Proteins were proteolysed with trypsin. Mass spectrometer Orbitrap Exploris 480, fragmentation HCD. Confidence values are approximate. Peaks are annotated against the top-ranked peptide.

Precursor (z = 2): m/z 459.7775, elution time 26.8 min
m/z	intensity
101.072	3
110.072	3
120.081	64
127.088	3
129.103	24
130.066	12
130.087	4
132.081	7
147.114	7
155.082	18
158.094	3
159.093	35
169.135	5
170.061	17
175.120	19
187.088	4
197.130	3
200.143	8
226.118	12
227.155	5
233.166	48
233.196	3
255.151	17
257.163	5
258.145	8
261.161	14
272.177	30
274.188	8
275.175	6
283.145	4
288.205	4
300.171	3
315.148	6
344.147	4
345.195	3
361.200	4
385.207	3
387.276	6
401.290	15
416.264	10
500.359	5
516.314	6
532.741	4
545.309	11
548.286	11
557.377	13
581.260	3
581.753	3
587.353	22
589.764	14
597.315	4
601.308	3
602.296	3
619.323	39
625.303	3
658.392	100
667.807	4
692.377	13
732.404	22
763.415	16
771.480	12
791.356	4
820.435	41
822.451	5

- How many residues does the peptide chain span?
  It contains 8 residues.

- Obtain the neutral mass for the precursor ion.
  The calculation (m/z − 1.00728) × 2 returns 917.540 Da.

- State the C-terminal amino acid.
  R, arginine.

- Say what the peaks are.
  y1+ +R at 175.120, y2+ +V at 274.188, y3+ +I at 387.276, y4+ +E at 516.314, y5+ +A at 587.353, y6+ +A at 658.392, y7+ +L at 771.480, b2+ +FL at 261.161, y1-NH3+ at 158.094, y2-NH3+ at 257.163, a2+ at 233.166, internal LAAE at 385.207, immonium F at 120.081

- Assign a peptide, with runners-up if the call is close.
  FLAAEIVR
Posterior probability: 99%